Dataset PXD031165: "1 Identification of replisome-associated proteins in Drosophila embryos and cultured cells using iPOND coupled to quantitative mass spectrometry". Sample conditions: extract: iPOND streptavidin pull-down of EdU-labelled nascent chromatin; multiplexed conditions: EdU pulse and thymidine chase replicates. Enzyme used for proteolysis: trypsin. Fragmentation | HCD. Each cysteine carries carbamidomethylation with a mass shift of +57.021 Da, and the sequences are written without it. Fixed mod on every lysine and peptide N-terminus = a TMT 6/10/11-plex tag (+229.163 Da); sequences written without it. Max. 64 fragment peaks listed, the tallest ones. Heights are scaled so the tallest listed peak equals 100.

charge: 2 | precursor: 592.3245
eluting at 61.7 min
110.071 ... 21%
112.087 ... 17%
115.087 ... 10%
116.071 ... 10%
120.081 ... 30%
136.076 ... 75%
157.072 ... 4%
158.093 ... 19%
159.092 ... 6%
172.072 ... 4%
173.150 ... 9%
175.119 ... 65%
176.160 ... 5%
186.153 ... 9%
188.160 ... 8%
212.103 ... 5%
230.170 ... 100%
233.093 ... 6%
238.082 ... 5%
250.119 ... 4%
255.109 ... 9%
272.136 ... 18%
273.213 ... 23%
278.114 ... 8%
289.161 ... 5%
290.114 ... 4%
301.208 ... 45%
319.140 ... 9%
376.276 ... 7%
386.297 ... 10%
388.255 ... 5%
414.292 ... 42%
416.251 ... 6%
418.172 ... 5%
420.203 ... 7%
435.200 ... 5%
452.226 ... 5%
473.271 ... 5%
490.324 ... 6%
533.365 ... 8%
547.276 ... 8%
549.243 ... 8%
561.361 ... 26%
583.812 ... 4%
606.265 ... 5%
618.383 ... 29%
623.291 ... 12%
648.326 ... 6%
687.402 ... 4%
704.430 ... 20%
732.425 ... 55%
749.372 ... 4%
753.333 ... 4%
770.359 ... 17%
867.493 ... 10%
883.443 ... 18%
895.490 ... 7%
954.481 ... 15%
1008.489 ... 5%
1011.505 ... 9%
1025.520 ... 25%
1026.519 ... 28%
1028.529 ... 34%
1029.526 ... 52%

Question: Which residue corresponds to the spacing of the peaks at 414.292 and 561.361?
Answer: Delta = 147.069; match: phenylalanine (F) (residue mass 147.068).

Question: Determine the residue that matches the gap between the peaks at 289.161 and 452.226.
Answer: The gap amounts to 163.065; the matching residue is tyrosine (Y) at residue mass 163.063.

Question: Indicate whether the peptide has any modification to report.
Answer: No, nothing to report.

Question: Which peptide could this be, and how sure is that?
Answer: ALFGNYNR (0.99)

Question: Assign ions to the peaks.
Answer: 112.087 R-NH3 immonium | 120.081 F immonium | 136.076 Y immonium | 158.093 y1-NH3 | 172.072 int(GN) | 175.119 y1 | 230.170 intact tag | 250.119 int(NY-CO) | 272.136 y2-NH3 | 273.213 a1 | 278.114 int(NY) | 289.161 y2 | 301.208 b1 | 319.140 int(FGN) | 386.297 a2 | 414.292 b2 | 435.200 y3-NH3 | 452.226 y3 | 533.365 a3 | 549.243 y4-NH3 | 561.361 b3 | 583.812 p-NH3++ | 606.265 y5-NH3 | 618.383 b4 | 623.291 y5 | 704.430 a5 | 732.425 b5 | 753.333 y6-NH3 | 770.359 y6 | 867.493 a6 | 883.443 y7 | 895.490 b6